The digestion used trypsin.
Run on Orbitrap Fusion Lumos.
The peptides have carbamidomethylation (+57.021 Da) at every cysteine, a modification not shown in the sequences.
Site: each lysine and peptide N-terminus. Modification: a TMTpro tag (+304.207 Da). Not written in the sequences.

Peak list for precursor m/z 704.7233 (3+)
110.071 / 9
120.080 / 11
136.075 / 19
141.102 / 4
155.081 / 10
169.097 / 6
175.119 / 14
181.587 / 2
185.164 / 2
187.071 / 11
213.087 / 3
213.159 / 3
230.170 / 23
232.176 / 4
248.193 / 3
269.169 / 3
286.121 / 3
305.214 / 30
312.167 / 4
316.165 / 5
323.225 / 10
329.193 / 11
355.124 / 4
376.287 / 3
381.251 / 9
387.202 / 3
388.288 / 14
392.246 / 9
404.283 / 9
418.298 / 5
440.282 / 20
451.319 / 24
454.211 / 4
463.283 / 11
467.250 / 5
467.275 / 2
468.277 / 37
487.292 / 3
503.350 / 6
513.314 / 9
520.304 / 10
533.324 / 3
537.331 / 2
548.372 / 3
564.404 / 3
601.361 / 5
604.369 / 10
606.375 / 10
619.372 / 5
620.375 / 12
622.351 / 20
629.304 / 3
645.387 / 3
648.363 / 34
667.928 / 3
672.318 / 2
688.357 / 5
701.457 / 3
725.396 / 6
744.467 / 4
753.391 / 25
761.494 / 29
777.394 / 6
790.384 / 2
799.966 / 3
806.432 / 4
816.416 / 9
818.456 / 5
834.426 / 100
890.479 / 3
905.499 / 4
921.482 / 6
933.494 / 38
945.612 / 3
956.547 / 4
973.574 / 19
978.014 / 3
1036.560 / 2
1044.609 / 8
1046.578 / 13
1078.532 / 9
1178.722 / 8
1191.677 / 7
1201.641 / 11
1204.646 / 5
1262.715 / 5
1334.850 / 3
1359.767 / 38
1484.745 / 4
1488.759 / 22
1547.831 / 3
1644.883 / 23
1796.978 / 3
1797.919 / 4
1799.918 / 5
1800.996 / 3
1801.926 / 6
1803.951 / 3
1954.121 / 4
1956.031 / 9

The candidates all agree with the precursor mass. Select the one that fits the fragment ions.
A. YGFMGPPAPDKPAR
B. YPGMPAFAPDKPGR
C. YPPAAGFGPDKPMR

Answer: B

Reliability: 99%
Annotated peaks:
imm(F) 120.080
imm(Y) 136.075
y1 175.119
PGM internal 286.121
cleaved tag 305.214
y3-NH3 312.167
PAF internal 316.165
y3 329.193
y4^2+ 381.251
PAFA internal 387.202
a1 440.282
PGMPA internal 454.211
b1 468.277
y6^2+ 487.292
a2 537.331
b3 622.351
PDK internal 645.387
a4 725.396
y4-NH3 744.467
b4 753.391
y4 761.494
b6 921.482
y6-NH3 956.547
y6 973.574
y7 1044.609
y8 1191.677
y9 1262.715
y10 1359.767
y12 1547.831
y13 1644.883